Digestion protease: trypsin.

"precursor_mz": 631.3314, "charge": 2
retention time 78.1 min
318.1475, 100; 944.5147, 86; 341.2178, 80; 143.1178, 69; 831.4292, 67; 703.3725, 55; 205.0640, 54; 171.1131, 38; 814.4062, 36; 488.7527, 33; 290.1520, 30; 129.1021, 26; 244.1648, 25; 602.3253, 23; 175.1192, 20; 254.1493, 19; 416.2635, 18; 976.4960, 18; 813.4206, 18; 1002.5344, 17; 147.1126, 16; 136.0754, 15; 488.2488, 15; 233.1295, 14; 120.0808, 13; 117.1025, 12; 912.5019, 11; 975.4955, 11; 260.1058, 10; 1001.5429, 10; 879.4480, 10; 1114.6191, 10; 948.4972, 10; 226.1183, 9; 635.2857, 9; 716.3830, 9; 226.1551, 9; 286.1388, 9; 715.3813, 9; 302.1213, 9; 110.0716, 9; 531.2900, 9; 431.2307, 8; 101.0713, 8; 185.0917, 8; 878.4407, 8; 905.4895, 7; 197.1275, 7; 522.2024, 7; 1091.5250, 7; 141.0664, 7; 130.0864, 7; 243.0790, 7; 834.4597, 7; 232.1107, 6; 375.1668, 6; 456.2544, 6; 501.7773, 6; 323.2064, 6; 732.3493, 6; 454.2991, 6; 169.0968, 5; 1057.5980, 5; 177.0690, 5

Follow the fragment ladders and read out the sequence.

The neutral mass calculated from the precursor m/z 631.3314 and charge 2+ is 1260.648 Da.

y ladder from the C-terminus, baseline water + proton = 19.018:
y1 175.1192: +156.1014 = R
y3 416.2635: +241.1443 = a gap that may be L/I + Q (this step gives no order)
y4 531.2900: +115.0265 = D
y5 602.3253: +71.0353 = A
y6 703.3725: +101.0472 = T
y7 831.4292: +128.0567 = Q
y8 944.5147: +113.0855 = L/I
y9 1057.5980: +113.0833 = L/I
y10 1114.6191: +57.0211 = G
The whole peptide (MH+) lies 147.04 above the last y ion, matching M(+15.99)

For the b series, read from the N-terminus and start from a proton (1.007):
b2 205.0640: +204.0567 = a gap that may be G + M(+15.99) (this step gives no order)
b3 318.1475: +113.0835 = L/I
b4 431.2307: +113.0832 = L/I

The steps fix M[Oxidation]GLLQTAD[gap 241.1443]R, where a mass stands for residues that they leave open. I and L are not distinguished.

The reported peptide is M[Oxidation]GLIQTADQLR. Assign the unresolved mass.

- QL: calculated 241.143, observed 241.1443
Calculated mass 1260.650 Da; observed 1260.648 Da.

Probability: 99%
Interpreted peaks:
  101.0713 Imm-Q
  141.0664 b2-CH4SO
  175.1192 y1
  177.0690 a2
  205.0640 b2
  254.1493 b3-CH4SO
  290.1520 a3
  318.1475 b3
  416.2635 y3
  431.2307 b4
  531.2900 y4
  602.3253 y5
  703.3725 y6
  813.4206 y7-H2O
  814.4062 y7-NH3
  831.4292 y7
  944.5147 y8
  1057.5980 y9
  1114.6191 y10
Another precursor seems to contribute: GLDPYNM[Oxidation]LPPK (2+), giving y1 147.1126, b2 171.1131, y2 244.1648, b3 286.1388, y3 341.2178, y4 454.2991, y6 715.3813, y7 878.4407, y8 975.4955